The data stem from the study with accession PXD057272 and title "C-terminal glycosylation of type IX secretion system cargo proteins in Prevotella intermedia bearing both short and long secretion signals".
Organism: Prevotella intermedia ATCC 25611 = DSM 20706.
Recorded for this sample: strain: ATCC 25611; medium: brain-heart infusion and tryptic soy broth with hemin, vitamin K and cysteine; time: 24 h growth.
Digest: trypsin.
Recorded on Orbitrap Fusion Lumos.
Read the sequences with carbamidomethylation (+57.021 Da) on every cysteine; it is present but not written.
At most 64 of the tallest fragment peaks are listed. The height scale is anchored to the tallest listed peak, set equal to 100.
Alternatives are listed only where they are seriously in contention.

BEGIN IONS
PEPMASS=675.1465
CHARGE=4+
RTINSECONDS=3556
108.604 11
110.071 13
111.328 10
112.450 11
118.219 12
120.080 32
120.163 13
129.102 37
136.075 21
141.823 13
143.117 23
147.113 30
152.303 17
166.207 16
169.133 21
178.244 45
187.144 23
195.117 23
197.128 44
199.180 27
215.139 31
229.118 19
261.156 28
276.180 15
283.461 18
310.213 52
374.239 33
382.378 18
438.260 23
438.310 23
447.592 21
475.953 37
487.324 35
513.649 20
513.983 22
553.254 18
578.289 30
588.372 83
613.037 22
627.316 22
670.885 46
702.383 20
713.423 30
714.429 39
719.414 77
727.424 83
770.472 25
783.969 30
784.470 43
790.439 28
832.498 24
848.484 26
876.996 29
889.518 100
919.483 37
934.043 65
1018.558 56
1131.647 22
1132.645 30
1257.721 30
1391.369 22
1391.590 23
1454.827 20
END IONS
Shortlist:
1. LPETIHVEPKPVIIIEGIMTLLNK: very high
Mods: none
Chemical formula: C125H213N29O34S
Mass error: +0.7 ppm
Explained intensity: 50%
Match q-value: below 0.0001
From protein: Uridine kinase (udk, A0A2G9IEV2)
Organism: Prevotella intermedia
Measured neutral mass: 2696.557 Da
Residues the ladder does not order: L1-V7, P9-V12
Peak assignments: imm. H at 110.071, y(1)-H2O at 129.102, y(1) at 147.113, y(2) at 261.156, internal-PVI at 310.213, y(3) at 374.239, internal-KPVI at 438.310, b(12)^3 at 447.592, y(4) at 487.324, y(5) at 588.372, b(12)^2 at 670.885, y(6)-NH3 at 702.383, y(6) at 719.414, b(13)^2 at 727.424, b(14)^2 at 783.969, b(14)^2 iso1 at 784.470, b(7) at 790.439, y(7) at 832.498, y(8) at 889.518, b(8) at 919.483, y(9) at 1018.558, y(10) at 1131.647, y(10) iso1 at 1132.645